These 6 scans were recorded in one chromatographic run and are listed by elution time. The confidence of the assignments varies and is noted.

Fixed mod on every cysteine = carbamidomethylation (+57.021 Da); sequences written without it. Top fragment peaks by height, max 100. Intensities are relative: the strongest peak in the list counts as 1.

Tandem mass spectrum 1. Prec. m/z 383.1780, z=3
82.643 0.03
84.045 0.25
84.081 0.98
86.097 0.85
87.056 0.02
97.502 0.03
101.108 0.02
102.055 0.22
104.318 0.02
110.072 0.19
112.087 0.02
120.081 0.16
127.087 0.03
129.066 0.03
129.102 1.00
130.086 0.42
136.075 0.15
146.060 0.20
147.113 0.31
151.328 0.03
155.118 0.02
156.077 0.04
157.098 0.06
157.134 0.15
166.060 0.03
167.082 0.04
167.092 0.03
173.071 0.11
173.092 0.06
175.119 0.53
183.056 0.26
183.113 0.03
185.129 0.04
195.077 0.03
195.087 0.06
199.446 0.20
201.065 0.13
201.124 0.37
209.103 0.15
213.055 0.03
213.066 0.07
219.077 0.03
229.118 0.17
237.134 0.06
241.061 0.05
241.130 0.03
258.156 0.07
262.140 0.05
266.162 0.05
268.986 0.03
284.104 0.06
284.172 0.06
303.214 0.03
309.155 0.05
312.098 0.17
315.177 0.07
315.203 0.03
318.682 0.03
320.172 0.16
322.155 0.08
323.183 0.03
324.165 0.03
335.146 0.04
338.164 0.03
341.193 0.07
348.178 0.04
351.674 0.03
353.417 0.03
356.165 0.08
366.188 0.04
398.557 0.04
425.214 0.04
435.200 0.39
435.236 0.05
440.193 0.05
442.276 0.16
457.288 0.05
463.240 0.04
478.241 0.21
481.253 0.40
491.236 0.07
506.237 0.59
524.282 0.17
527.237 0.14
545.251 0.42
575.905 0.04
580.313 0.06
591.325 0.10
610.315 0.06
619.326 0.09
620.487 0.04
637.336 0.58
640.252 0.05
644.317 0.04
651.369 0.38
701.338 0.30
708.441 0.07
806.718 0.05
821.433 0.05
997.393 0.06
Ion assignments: -
Suggested sequence: not identified

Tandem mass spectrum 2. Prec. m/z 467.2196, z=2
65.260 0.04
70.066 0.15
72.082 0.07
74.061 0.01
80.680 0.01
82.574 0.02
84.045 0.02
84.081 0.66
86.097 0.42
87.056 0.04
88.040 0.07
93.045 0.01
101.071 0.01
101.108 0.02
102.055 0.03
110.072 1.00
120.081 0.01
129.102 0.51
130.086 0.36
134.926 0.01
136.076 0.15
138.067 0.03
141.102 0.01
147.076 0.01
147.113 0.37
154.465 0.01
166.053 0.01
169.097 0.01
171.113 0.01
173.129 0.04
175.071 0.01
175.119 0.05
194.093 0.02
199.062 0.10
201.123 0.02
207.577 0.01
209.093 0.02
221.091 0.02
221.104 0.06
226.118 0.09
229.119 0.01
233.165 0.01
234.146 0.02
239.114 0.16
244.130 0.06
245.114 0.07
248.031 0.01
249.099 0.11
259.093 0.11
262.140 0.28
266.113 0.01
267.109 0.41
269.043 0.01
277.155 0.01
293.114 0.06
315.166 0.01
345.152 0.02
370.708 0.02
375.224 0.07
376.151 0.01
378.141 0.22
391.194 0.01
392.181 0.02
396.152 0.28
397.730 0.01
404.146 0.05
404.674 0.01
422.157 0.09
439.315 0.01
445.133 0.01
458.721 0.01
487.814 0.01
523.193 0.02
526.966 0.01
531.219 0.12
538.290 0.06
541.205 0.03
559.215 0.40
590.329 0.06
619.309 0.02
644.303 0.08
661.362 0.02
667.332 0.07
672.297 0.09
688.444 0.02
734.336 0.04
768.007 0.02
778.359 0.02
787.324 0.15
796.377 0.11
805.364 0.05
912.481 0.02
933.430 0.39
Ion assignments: -
Suggested sequence: unassigned

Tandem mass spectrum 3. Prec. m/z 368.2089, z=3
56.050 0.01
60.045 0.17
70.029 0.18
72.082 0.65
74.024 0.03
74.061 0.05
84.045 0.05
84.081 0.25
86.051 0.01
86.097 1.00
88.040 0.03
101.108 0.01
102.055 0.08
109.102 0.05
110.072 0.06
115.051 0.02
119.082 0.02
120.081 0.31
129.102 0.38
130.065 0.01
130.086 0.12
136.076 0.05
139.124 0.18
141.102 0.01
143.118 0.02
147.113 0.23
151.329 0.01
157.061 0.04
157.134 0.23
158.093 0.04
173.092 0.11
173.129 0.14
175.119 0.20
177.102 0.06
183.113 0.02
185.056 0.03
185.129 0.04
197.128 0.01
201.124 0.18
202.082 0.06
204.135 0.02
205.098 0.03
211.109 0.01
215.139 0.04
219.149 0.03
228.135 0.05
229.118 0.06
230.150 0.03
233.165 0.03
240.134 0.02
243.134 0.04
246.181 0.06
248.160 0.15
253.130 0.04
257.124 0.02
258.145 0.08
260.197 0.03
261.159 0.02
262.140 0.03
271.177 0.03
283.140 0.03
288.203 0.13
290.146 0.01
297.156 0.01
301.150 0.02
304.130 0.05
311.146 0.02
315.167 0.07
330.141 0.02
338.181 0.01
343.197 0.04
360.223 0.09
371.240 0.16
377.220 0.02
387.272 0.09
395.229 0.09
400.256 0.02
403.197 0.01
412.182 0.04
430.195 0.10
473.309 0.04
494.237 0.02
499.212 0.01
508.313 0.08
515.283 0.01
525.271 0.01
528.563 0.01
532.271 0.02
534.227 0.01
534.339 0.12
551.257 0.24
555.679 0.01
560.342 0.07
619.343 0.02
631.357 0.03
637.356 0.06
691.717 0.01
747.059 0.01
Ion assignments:
- imm(S), 60.045
- imm(V), 72.082
- y1 2+, 74.061
- imm(K-NH3), 84.081
- imm(L/I), 86.097
- imm(D), 88.040
- imm(K), 101.108
- y1-H2O, 129.102
- y1-NH3, 130.086
- y1, 147.113
- a2, 173.129
- b2-H2O, 183.113
- b2, 201.124
- a3, 230.150
- b3-H2O, 240.134
- b3, 258.145
- y2, 260.197
- internal GASV, 315.167
- y4, 473.309
- b6, 515.283
Suggested sequence: VTGASVDNVIK (65%)

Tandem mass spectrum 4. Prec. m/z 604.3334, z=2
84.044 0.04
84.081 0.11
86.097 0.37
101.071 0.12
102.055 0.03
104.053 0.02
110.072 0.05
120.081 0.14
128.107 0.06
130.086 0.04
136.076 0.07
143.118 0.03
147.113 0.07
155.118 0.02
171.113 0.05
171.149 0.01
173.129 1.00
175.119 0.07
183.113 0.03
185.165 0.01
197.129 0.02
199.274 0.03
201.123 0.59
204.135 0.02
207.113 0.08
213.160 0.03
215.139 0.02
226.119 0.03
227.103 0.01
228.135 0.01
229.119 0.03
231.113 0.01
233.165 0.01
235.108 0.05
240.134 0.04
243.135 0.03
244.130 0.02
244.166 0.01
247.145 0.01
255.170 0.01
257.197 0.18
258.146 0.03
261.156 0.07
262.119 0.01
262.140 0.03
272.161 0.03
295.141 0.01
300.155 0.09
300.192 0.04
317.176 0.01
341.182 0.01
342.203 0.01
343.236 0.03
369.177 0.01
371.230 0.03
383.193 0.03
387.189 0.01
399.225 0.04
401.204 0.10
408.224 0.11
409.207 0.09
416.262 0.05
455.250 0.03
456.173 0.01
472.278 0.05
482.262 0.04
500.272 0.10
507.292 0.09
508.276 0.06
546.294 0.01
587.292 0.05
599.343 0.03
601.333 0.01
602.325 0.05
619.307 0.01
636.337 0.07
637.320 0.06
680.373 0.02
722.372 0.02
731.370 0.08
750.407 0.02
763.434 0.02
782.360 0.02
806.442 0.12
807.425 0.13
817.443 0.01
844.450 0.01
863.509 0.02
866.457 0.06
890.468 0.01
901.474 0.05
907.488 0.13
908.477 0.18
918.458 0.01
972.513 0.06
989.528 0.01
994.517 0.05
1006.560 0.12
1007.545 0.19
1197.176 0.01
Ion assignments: -
Suggested sequence: no peptide assigned

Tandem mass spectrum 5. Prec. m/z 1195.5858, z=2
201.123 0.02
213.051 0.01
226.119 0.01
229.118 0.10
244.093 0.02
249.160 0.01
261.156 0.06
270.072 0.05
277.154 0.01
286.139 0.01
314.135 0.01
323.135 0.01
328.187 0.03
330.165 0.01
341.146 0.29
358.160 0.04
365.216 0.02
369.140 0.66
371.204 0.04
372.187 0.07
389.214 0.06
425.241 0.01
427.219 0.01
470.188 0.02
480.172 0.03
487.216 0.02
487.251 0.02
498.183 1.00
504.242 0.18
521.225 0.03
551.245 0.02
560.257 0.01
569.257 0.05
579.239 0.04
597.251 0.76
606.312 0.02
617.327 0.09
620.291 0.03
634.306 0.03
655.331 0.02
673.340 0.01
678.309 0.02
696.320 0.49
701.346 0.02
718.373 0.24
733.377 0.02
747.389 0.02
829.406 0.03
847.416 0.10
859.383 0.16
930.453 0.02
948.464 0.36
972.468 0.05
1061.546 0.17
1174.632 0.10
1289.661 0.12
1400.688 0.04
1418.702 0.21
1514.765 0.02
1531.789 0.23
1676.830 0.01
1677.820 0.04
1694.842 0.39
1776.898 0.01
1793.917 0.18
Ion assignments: -
Suggested sequence: not identified

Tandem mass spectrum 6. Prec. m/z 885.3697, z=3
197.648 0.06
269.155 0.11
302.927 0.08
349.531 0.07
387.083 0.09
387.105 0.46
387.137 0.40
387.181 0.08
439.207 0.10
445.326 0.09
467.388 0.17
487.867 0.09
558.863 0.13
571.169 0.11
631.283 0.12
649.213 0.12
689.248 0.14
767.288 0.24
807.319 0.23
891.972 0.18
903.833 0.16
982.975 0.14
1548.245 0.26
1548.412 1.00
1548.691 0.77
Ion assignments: -
Suggested sequence: unknown

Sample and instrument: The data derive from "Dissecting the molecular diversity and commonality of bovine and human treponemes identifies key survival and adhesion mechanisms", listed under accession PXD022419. Sample details: organism: Treponema phagedenis; material: cell pellet. Digestion was done with trypsin. Acquisition was done on Q Exactive.